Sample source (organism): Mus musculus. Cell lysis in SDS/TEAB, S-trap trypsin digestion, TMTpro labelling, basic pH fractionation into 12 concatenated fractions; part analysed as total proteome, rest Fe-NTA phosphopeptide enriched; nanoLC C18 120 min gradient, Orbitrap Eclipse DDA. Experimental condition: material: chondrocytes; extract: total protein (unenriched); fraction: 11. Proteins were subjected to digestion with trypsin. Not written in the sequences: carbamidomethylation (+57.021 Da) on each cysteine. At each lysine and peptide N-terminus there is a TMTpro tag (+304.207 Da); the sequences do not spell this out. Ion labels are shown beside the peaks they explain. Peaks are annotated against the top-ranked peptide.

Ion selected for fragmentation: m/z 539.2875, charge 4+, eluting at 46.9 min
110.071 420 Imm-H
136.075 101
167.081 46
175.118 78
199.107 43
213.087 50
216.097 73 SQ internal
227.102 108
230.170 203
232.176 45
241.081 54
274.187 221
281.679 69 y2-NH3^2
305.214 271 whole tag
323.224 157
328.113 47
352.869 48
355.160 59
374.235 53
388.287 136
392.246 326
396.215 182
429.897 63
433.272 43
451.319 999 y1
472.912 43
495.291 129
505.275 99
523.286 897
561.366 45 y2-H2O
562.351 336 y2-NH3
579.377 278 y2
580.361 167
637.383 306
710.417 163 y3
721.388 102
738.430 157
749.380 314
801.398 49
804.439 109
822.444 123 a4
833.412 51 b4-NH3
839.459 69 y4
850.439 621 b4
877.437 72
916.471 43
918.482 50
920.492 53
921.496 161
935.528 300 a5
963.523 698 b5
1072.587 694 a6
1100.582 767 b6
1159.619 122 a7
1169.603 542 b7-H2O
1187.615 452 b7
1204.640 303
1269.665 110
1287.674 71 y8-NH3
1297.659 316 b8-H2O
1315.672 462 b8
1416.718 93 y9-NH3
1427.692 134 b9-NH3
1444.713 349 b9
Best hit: RMEELHSQEMQK 0.99
Modifications: only the fixed ones
Molecular formula: C78[13C]14H154N22[15N]4O28S2
Matched intensity: 62%
Bonds covered: 8 of 11
Species: Mus musculus
Neutral mass: 2153.121 Da
Order not shown by the fragments: R1-E4